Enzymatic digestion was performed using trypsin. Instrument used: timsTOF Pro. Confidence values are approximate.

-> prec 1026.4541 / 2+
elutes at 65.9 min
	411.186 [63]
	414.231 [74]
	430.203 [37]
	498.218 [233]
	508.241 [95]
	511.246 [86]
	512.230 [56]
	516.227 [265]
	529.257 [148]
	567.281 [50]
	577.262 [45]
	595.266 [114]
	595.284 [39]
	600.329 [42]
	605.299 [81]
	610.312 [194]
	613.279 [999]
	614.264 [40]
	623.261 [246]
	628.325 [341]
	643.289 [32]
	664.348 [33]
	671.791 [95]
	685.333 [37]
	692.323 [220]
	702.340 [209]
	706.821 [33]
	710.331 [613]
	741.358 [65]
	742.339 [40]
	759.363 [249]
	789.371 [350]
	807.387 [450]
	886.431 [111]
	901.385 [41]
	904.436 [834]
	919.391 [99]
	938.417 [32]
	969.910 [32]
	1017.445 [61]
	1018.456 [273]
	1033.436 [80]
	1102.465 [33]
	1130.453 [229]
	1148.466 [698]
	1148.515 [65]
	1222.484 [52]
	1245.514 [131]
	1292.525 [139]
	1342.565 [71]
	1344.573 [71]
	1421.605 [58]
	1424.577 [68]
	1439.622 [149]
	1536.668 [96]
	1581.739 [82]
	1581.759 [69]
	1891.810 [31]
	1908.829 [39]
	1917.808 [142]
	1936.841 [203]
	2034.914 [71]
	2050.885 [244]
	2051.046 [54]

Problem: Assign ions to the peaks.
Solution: y6 (613.279), y9 (904.436), b10 (1148.466), y7 (710.331), y8 (807.387), y8-H2O (789.371), b6 (628.325), y5 (516.227), b7 (759.363), y5-H2O (498.218), b10-H2O (1130.453), y7-H2O (692.323), b18 (1936.841), b6-H2O (610.312), b13 (1439.622), b5 (529.257), b11 (1245.514), y6-H2O (595.266), y9-H2O (886.431), b8 (919.391), b14 (1536.668), b5-H2O (511.246), b9 (1033.436), b4 (414.231), b12 (1342.565), y13 (1424.577), b7-H2O (741.358), internal-PPTD (411.186), prec-H2O++ (1017.445), b13-H2O (1421.605), b5-NH3 (512.230), a6 (600.329), b8-H2O (901.385), b7-NH3 (742.339), a18 (1908.829)

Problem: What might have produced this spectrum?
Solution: QSVVDVMC(cam)NDPPPPPTDSP, 0.99